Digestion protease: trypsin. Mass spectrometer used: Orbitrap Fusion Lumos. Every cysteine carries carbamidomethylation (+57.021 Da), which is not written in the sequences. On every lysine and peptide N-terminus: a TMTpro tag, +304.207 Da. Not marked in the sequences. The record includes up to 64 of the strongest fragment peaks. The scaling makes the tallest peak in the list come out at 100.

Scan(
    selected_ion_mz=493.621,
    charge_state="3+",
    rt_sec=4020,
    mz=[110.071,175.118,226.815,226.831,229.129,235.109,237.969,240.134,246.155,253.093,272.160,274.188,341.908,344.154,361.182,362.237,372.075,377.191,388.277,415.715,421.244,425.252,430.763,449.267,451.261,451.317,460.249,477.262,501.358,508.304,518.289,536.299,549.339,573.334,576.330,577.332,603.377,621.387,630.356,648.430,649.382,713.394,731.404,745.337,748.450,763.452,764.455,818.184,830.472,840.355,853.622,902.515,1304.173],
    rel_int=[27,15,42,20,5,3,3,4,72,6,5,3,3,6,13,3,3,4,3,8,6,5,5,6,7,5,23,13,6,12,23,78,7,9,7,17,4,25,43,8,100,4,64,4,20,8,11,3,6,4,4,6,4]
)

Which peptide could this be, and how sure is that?
* GSSLVTGIVDAR 0.99

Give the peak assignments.
b(4) = 649.382; b(3) = 536.299; y(2) = 246.155; y(7) = 731.404; y(6) = 630.356; a(4) = 621.387; b(3)-H2O = 518.289; y(4) = 460.249; b(5) = 748.450; y(1) = 175.118; y(3) = 361.182; a(3) = 508.304; y(5) = 573.334; y(3)-NH3 = 344.154; y(8) = 830.472; b(2) = 449.267; internal TGI = 272.160; y(2)-NH3 = 229.129; y(7)-H2O = 713.394; b(1) = 362.237

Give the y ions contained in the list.
y1, y2, y3, y4, y5, y6, y7 and y8.

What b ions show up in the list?
b1, b2, b3, b4 and b5.